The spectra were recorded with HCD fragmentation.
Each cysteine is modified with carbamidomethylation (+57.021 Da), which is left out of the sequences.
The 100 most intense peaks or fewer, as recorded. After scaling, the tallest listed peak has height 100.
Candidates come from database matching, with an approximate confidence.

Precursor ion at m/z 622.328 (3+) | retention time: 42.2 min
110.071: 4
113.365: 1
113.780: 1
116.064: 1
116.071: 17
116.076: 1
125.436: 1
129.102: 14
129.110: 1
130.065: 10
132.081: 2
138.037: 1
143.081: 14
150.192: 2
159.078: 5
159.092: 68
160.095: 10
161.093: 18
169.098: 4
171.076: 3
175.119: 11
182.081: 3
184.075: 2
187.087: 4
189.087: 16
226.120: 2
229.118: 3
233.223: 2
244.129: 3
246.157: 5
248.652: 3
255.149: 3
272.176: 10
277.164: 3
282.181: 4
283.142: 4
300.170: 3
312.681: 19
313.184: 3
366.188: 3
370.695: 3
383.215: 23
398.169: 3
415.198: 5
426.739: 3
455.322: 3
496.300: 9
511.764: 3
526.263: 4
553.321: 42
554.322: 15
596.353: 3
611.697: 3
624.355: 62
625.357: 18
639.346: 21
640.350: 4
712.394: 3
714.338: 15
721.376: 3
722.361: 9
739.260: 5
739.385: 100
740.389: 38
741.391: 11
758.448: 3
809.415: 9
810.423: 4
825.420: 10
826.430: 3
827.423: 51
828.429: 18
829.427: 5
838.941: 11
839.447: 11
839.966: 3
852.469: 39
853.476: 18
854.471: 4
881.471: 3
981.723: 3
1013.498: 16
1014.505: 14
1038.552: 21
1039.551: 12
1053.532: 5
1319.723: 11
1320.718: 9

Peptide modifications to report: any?
Nope.

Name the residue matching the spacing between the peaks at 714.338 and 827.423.
They sit 113.085 apart, and that matches leucine or isoleucine (L/I) (residue mass 113.084).

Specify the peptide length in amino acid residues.
Residue count: 18.

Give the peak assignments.
175.119 y1 +R, 246.157 y2 +A, 383.215 y3 +H, 496.300 y4 +I, 248.652 y4²⁺, 553.321 y5 +G, 277.164 y5²⁺, 624.355 y6 +A, 312.681 y6²⁺, 739.385 y7 +D, 852.469 y8 +L, 426.739 y8²⁺, 1038.552 y9 +W, 1319.723 y12 +PAI, 838.941 y16²⁺, 189.087 b2 +ST, 714.338 b8, 827.423 b9 +I, 1013.498 b10 +W, 366.188 y3-NH3, 721.376 y7-H2O, 722.361 y7-NH3, 171.076 b2-H2O, 809.415 b9-H2O, 161.093 a2, 159.078 TG internal, 169.098 PA internal, 229.118 LD internal, 244.129 DK internal, 272.176 IW-CO internal, 282.181 PAI internal, 300.170 IW internal, 415.198 WLD internal, 110.071 imm(H), 159.092 imm(W), 160.095 imm(W) iso1, 313.184 y6²⁺ iso1, 554.322 y5 iso1, 625.357 y6 iso1, 740.389 y7 iso1, 741.391 y7 iso2, 810.423 b9-H2O iso1, 828.429 b9 iso1, 829.427 b9 iso2, 839.447 y16²⁺ iso1, 853.476 y8 iso1, 1014.505 b10 iso1, 1039.551 y9 iso1, 1320.718 y12 iso1

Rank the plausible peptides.
- STGGDKPAIWLDAGIHAR - 99%